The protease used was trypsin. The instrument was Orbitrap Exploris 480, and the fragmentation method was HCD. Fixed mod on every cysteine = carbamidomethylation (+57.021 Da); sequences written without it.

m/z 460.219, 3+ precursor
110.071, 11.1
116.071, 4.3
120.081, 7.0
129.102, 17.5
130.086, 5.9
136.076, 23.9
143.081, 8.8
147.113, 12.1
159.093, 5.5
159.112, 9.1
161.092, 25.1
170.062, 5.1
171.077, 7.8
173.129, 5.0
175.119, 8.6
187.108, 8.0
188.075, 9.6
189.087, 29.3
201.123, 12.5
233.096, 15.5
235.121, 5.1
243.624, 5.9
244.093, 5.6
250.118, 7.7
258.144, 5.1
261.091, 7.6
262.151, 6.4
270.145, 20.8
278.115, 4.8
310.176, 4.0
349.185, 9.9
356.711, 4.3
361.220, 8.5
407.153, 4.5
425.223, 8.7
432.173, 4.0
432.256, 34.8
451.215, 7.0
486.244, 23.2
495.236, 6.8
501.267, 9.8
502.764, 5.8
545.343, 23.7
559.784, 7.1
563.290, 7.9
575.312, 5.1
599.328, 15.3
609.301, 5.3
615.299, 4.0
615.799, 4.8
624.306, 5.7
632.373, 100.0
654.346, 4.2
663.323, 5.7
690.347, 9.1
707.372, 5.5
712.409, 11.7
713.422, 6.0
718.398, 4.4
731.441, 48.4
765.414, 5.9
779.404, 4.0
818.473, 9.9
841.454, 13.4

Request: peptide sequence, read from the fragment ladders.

With a charge of 3+, the precursor at m/z 460.219 amounts to 1377.635 Da as a neutral molecule.

For the y series, read from the C-terminus and start from water plus a proton (19.018):
y1 175.119: +156.101 = R
y2 262.151: +87.032 = S
y3 349.185: +87.034 = S
y4 486.244: +137.059 = H
y5 599.328: +113.084 = L/I
y6 712.409: +113.081 = L/I
y7 841.454: +129.045 = E
From the last y ion up to MH+: 537.19 = a gap (residues unknown)

Combined: [537.19 Da]ELLHSSR. These steps give only the mass of each gap. I and L are not distinguished.

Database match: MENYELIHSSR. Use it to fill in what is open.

MENY accounts for the 537.19 gap (calc. 537.189).
Peptide mass: 1377.635 Da (calculated).

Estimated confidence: 0.99
Assignments: immonium H 110.071, immonium Y 136.076, y1 175.119, a2 233.096, y4^2 243.624, b2 261.091, y2 262.151, y3 349.185, y6^2 356.711, y4 486.244, y8^2 502.764, y9^2 559.784, y5 599.328, y10-H2O^2 615.299, y10-NH3^2 615.799, y10^2 624.306, y6 712.409, y7 841.454